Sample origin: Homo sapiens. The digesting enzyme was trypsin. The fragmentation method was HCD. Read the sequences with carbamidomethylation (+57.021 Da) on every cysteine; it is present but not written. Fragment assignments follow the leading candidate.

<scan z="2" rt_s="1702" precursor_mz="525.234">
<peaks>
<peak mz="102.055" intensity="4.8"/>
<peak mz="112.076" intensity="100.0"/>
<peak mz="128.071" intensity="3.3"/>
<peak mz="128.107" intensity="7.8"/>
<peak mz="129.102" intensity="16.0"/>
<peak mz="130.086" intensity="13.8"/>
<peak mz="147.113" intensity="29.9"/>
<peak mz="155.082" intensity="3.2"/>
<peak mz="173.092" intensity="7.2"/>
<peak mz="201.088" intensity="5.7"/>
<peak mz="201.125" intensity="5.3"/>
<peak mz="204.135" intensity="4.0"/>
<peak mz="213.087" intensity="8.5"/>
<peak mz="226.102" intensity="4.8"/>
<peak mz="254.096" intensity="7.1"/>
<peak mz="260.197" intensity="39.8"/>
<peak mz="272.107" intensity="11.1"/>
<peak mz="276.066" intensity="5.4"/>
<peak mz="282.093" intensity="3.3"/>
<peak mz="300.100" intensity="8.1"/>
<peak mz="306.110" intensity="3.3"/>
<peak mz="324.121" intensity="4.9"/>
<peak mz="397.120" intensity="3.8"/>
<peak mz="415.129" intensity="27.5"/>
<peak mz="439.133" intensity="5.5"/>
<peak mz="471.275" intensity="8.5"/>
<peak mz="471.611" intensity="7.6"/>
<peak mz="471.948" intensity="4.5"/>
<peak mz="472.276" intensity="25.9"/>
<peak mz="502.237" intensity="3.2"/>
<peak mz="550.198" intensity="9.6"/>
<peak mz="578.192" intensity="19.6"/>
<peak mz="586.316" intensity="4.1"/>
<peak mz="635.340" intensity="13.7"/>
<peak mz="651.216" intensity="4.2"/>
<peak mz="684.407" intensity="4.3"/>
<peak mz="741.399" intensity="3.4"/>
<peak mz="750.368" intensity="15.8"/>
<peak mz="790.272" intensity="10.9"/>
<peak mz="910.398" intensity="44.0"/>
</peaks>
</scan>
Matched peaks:
147.113  y(1) +K
260.197  y(2) +I
472.276  y(4) +PD
635.340  y(5) +Y
750.368  y(6) +D
910.398  y(7) +C
300.100  b(2) +[+42.0106]-PC
415.129  b(3) +D
578.192  b(4) +Y
790.272  b(6) +PD
129.102  y(1)-H2O
130.086  y(1)-NH3
282.093  b(2)-H2O
397.120  b(3)-H2O
112.076  a(1)
272.107  a(2)
550.198  a(4)
213.087  int(PD)
276.066  int(CD)
Suggested sequence: [+42.0106]-PCDYPDIK
Est. probability: 99%
Mods: acetylation on the N-terminus | Explained intensity: 79% | Backbone bonds with an ion: 6 of 7 | Source protein: Complement factor H (CFH, P08603) | Protein positions: 324-331 | Taxon: Homo sapiens | Order not fixed by the main ion series: P5-D6